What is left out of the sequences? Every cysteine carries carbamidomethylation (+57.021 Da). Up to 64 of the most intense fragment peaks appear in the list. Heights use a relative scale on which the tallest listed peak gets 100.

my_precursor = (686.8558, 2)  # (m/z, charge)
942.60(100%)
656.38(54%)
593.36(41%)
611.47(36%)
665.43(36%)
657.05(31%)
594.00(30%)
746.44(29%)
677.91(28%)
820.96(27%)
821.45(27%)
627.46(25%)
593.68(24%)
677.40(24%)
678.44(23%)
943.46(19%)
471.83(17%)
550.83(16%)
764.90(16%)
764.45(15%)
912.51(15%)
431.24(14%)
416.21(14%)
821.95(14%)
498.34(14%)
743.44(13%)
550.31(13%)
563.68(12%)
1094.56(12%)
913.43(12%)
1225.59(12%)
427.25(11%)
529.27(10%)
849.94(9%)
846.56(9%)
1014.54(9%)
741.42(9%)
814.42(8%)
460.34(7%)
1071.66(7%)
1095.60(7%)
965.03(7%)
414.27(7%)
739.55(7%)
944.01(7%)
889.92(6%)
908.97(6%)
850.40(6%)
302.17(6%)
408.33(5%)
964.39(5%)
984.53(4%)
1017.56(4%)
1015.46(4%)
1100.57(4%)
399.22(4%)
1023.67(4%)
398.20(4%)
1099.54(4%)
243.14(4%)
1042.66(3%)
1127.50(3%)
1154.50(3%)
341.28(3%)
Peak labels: 627.46: y5, 942.60: y8 +PFA, 471.83: y8^2+, 302.17: b3 +GMI, 431.24: b4 +E, 746.44: b7 +PFA, 1099.54: b10 +PQQ, 677.91: prec-H2O^2+, 943.46: y8 M+1
Potential peptides:
1) GMIEPFAPQQVR, 90%
Molecular formula: C61H97N17O17S
Monoisotopic mass: 1371.6969 Da
Intensity explained: 25%
Backbone bonds with an ion: 4 of 11
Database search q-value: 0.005
From protein: dCTP deaminase (dcd, A0A1E7YNZ2)
Residues: 17-28
Species: Acidithiobacillus caldus
Precursor neutral mass: 1371.697 Da

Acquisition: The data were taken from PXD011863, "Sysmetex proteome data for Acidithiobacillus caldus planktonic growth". Source species: Acidithiobacillus caldus. The sample: material: planktonic cells. Cleaved with trypsin. The peptides were measured on LTQ Orbitrap Elite. Fragment tolerance: 0.5 m/z.